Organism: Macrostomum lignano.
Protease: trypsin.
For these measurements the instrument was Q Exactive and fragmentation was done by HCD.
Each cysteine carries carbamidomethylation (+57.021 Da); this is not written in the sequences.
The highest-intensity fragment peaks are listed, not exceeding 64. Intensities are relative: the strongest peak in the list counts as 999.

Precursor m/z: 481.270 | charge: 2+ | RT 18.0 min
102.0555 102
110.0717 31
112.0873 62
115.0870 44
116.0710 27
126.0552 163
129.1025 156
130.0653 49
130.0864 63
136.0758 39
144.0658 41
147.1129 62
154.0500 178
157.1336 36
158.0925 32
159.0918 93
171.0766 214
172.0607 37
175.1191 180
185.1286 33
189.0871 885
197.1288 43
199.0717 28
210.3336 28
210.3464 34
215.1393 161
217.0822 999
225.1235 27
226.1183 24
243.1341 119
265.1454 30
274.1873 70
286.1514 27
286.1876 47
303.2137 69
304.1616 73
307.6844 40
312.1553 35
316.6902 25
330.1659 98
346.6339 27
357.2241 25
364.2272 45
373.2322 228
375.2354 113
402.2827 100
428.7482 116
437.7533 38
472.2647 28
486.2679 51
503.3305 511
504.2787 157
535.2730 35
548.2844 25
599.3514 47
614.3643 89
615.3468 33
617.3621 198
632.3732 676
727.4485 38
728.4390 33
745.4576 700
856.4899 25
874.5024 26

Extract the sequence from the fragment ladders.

The uncharged mass of the precursor at m/z 481.270 (2+) is 960.525 Da.

y series, read from the C-terminus, beginning at water plus a proton (19.018):
y1 147.1129: +128.0951 = K
y2 303.2137: +156.1008 = R
y3 402.2827: +99.0690 = V
y4 503.3305: +101.0478 = T
y5 632.3732: +129.0427 = E
y6 745.4576: +113.0844 = L/I
y7 874.5024: +129.0448 = E
From the final y ion to the full peptide (MH+): 87.03 = S

Take a proton (1.007) as the start and read the b series from the N-terminus:
b2 217.0822: +216.0749 = perhaps D + T, or E + S (order unknown)
b3 330.1659: +113.0837 = L/I

The match is SELETVRK (calculated mass 960.524 Da). The steps do not tell L from I, so the letters chosen there are not shown by the ladders.

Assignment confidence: 99%
Peak labels: {"102.06": "imm E", "112.09": "imm R-NH3", "129.10": "y1-H2O", "130.09": "y1-NH3", "147.11": "y1", "189.09": "a2", "199.07": "b2-H2O", "215.14": "internal EL-CO", "217.08": "b2", "225.12": "internal EL-H2O", "243.13": "internal EL", "286.19": "y2-NH3", "303.21": "y2", "307.68": "y5-H2O++", "312.16": "b3-H2O", "316.69": "y5++", "330.17": "b3", "357.22": "internal TVR", "364.23": "y6-H2O++", "373.23": "y6++", "402.28": "y3", "428.75": "y7-H2O++", "437.75": "y7++", "472.26": "parent-H2O++", "486.27": "internal ETVR", "503.33": "y4", "614.36": "y5-H2O", "615.35": "y5-NH3", "632.37": "y5", "727.45": "y6-H2O", "745.46": "y6", "856.49": "y7-H2O", "874.50": "y7"}